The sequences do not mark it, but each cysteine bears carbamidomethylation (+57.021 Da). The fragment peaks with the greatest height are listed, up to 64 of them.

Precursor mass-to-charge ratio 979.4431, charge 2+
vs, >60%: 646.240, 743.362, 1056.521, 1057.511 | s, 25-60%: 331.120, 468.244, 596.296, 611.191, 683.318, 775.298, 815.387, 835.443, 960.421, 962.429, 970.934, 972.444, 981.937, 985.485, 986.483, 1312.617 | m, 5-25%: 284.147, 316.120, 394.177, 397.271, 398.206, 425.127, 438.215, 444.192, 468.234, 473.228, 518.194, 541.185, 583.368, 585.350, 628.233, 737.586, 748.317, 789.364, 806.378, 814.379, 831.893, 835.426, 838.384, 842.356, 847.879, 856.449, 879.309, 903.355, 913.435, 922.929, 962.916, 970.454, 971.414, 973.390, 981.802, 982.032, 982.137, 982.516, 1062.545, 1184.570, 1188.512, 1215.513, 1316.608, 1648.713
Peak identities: 646.240 [b5]; 743.362 [y6]; 1056.521 [y9]; 596.296 [y5]; 468.244 [y4]; 331.120 [b3]; 970.934 [p-NH3 2+]; 985.485 [y8]; 973.390 [b8]; 1215.513 [b10]; 628.233 [b5-H2O]; 1648.713 [b14]; 1184.570 [y10]; 814.379 [y13 2+]; 856.449 [y7]
Candidate: DSQWEQQAEIFQASYK (firm, 99%)
Modifications: none
Share of listed intensity explained: 34%
Backbone bonds with an ion: 10 of 15
Precursor neutral mass: 1956.872 Da
Residues whose order the peaks leave open: D1-Q3, W4-E5, A13-S14, Y15-K16

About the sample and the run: Recorded for this sample: organism: Macaca fascicularis; material: sperm. Digest: trypsin. Instrument: timsTOF Pro.